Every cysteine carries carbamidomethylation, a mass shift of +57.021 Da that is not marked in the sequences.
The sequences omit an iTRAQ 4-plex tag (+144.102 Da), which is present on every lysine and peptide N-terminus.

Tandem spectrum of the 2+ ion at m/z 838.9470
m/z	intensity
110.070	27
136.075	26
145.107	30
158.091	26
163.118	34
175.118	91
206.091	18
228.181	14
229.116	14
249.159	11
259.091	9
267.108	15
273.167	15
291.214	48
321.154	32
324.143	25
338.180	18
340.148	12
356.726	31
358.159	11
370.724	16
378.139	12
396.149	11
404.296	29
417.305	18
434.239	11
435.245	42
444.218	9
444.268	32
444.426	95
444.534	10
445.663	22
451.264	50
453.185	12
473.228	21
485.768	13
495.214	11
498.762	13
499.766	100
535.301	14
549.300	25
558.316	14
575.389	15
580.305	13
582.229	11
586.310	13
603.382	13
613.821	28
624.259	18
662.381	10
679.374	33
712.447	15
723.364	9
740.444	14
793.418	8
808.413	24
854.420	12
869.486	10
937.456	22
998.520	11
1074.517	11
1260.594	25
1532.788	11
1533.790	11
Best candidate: KWHEEVEIYR (very strong)
Chemical formula: C72[13C]6H117N19[15N]2O20; Precursor error: -7.8 ppm; Share of listed intensity explained: 58%; Bond coverage: 9 of 9; From protein: Apolipoprotein A-I (APOA1, P15497); Protein positions: 130-139; Taxon: Bos taurus; Order taken from the database: none
Interpreted peaks: 175.118 y1+; 338.180 y2+; 451.264 y3+; 580.305 y4+; 679.374 y5+; 808.413 y6+; 937.456 y7+; 1074.517 y8+; 1260.594 y9+; 417.305 b1+; 603.382 b2+; 740.444 b3+; 869.486 b4+; 998.520 b5+; 499.766 b5++; 549.300 b6++; 613.821 b7++; 158.091 y1-NH3+; 321.154 y2-NH3+; 434.239 y3-NH3+; 575.389 a2+; 712.447 a3+; 229.116 int EV; 259.091 int EE; 267.108 int HE; 324.143 int WH; 340.148 int EEV-H2O; 358.159 int EEV; 378.139 int HEE-H2O; 396.149 int HEE; 453.185 int WHE; 495.214 int HEEV; 582.229 int WHEE; 110.070 H immonium; 136.075 Y immonium; 145.107 tag ion

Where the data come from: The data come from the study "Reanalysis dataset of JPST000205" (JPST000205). Biological source: Homo sapiens. Experimental condition: strain: HCT116; material: cells; health: colorectal cancer; itraq mix: metastatic clone (116, 117) vs non-metastatic parent clone (114, 115). Digestion of the proteins employed trypsin. Instrument: LTQ Orbitrap Velos.